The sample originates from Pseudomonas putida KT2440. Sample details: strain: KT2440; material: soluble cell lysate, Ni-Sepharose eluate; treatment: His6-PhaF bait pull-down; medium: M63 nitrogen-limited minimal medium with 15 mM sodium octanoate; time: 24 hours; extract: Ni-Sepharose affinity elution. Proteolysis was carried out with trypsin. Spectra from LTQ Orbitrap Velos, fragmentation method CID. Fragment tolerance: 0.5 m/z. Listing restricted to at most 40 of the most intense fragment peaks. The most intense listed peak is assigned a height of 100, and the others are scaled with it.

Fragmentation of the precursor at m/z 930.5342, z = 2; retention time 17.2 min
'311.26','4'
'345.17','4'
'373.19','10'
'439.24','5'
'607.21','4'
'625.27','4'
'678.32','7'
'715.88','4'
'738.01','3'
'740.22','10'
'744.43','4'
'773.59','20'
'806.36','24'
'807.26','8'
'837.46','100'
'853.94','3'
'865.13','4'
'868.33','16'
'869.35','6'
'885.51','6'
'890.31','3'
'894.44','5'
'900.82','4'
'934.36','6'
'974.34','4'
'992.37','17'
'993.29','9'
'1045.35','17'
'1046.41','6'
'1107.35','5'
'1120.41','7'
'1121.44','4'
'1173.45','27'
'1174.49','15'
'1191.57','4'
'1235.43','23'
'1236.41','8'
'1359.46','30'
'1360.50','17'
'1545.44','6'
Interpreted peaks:
b18 2+: 837.46
y15: 1359.46
y13-H2O: 1173.45
y9-H2O: 806.36
b13: 1235.43
b17 2+: 773.59
y11: 992.37
y15 M+1: 1360.50
b9: 868.33
y13-H2O M+1: 1174.49
b4: 373.19
b8: 740.22
y11 M+1: 993.29
b13 M+1: 1236.41
y12: 1120.41
b17: 1545.44
b9 M+1: 869.35
b12: 1107.35
y13: 1191.57
y7: 625.27
y11-H2O: 974.34
y12 M+1: 1121.44
y7-H2O: 607.21
y16 2+: 744.43
Possible sequences:
1. TAAEKPAAKPAAKPAAAKPA 0.99
PTMs: none; Chemical formula: C83H142N24O24; Share of listed intensity explained: 81%; Bonds covered: 9 of 19; Precursor neutral mass: 1859.054 Da; Peptide ends: one end was not made by the enzyme; Order not shown by the fragments: T1-E4, P6-A7, P10-A12, P14-A17, P19-A20